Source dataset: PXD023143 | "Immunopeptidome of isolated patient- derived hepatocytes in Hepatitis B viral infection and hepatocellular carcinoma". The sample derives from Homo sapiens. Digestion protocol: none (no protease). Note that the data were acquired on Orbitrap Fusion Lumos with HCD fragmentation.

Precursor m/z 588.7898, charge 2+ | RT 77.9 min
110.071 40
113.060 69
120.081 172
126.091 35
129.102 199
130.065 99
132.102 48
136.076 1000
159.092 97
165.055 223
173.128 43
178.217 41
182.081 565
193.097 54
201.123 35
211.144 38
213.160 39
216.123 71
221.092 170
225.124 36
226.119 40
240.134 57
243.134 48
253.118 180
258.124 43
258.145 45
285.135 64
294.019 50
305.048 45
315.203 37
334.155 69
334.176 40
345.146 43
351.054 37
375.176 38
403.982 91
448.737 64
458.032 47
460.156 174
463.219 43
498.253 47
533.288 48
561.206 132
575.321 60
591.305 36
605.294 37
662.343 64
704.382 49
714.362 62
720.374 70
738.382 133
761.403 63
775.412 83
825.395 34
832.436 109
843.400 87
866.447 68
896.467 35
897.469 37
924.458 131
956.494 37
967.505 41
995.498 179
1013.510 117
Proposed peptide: YGLEKFWAY (firm, 99%)
Elemental formula: C60H77N11O14 | Monoisotopic mass: 1175.5651 Da | Explained intensity: 60% | Protein: La-related protein 1B (LARP1B, Q659C4) | Taxon: Homo sapiens | Observed mass: 1175.565 Da | Order taken from the database: K5-F6
Ions assigned: imm(F) 120.081, imm(Y) 136.076, imm(W) 159.092, y1 182.081, a2 193.097, b2 221.092, int LE-H2O 225.124, int EK-H2O 240.134, int LE 243.134, y2 253.118, int WA 258.124, int EK 258.145, int FW 334.155, b3 334.176, b4 463.219, b8++ 498.253, int KFWA 533.288, y5 714.362, b6-H2O 720.374, b6 738.382, y6-H2O 825.395, y6 843.400, a7 896.467, a7 13C 897.469, b7 924.458, y7 956.494, a8 967.505, b8 995.498, y8 1013.510